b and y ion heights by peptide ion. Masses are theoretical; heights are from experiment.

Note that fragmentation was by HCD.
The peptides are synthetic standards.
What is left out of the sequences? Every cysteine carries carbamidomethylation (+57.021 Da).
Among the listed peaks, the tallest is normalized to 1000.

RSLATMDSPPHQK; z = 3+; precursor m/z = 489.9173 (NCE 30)
147.113 80 "y(1)"; 255.145 20 "y(4) 2+"; 265.158 20 "b(5) 2+"; 275.171 130 "y(2)"; 303.672 440 "y(5) 2+";
347.188 180 "y(6) 2+"; 357.224 90 "b(3)"; 388.192 20 "b(7) 2+"; 404.701 20 "y(7) 2+"; 412.230 210 "y(3)";
428.262 530 "b(4)"; 431.708 40 "b(8) 2+"; 470.221 40 "y(8) 2+"; 480.234 10 "b(9) 2+"; 509.283 560 "y(4)";
529.309 1000 "b(5)"; 597.290 20 "b(11) 2+"; 606.336 820 "y(5)"; 660.350 260 "b(6)"; 693.368 430 "y(6)";
775.377 690 "b(7)"; 808.395 370 "y(7)"; 862.409 260 "b(8)"; 939.435 80 "y(8)"

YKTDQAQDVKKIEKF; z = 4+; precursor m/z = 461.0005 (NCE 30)
166.086 864 "y(1)"; 254.624 173 "b(4) 2+"; 268.658 49 "y(4) 2+"; 292.166 444 "b(2)"; 294.181 432 "y(2)";
297.860 99 "y(7) 3+"; 318.653 185 "b(5) 2+"; 332.705 111 "y(5) 2+"; 336.203 49 "y(8) 3+"; 354.172 123 "b(6) 2+";
378.889 49 "y(9) 3+"; 393.213 99 "b(3)"; 396.753 271 "y(6) 2+"; 402.568 136 "y(10) 3+"; 423.224 235 "y(3)";
445.254 37 "y(11) 3+"; 446.287 864 "y(7) 2+"; 483.596 37 "y(12) 3+"; 503.800 963 "y(8) 2+"; 508.240 309 "b(4)";
517.279 210 "y(13) 3+"; 536.308 235 "y(4)"; 559.977 593 "y(14) 3+"; 567.830 815 "y(9) 2+"; 603.348 1000 "y(10) 2+";
636.299 259 "b(5)"; 664.403 309 "y(5)"; 667.377 173 "y(11) 2+"; 707.336 161 "b(6)"; 724.891 148 "y(12) 2+";
775.415 111 "y(13) 2+"; 792.498 185 "y(6)"; 891.566 99 "y(7)"; 1006.593 74 "y(8)"

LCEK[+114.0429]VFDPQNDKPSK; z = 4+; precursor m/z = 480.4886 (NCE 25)
147.113 20 "y(1)"; 274.122 90 "b(2)"; 305.163 50 "y(8) 3+"; 323.155 60 "b(4) 2+"; 331.198 50 "y(3)";
372.689 60 "b(5) 2+"; 392.528 40 "y(10) 3+"; 403.165 30 "b(3)"; 408.714 20 "y(7) 2+"; 446.223 20 "b(6) 2+";
457.241 1000 "y(8) 2+"; 459.293 30 "y(4)"; 503.737 40 "b(7) 2+"; 514.754 280 "y(9) 2+"; 549.278 30 "y(13) 3+";
574.320 10 "y(5)"; 588.288 530 "y(10) 2+"; 602.621 150 "y(14) 3+"; 637.822 110 "y(11) 2+"; 645.302 80 "b(4)";
688.362 60 "y(6)"; 744.371 90 "b(5)"; 816.421 20 "y(7)"; 913.474 60 "y(8)"